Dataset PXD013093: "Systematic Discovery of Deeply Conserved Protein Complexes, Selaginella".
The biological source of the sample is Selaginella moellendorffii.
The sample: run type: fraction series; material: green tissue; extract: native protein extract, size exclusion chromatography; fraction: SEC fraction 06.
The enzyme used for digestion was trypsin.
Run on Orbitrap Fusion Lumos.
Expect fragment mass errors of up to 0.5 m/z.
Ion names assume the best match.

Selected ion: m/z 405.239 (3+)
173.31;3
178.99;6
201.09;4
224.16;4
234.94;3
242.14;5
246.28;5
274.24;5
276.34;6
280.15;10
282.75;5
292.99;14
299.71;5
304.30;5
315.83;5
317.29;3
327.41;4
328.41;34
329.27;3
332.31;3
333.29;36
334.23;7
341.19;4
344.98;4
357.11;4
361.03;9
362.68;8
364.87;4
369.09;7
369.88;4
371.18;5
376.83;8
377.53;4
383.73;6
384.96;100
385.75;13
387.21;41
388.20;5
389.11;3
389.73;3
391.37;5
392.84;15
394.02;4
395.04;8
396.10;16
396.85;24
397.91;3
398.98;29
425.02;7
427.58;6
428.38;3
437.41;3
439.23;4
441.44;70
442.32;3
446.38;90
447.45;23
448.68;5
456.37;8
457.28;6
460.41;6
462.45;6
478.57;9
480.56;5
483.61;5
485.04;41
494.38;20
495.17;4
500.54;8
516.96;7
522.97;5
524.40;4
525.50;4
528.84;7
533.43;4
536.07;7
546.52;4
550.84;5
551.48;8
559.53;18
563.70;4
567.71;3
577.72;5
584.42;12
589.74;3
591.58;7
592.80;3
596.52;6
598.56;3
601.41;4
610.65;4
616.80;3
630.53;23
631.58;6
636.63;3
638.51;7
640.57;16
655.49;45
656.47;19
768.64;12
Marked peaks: y2 = 246.28, y3 = 333.29, y4 = 446.38, y5 = 559.53, y5++ = 280.15, y6 = 630.53, b4 = 456.37, b5 = 584.42, b5++ = 292.99, b6 = 655.49, b6++ = 328.41, b7 = 768.64, b7++ = 384.96, b8++ = 441.44, b9++ = 485.04, y4 isotope = 447.45, y6 isotope = 631.58, b6 isotope = 656.47
Peptide candidates:
1) RGELQALLSAR, probability 0.99
Mods: none | Elemental formula: C51H92N18O16 | Theoretical neutral mass: 1212.6939 Da | Bonds covered: 6 of 10 | Neutral mass: 1212.695 Da | Order taken from the database: R1-L4, A10-R11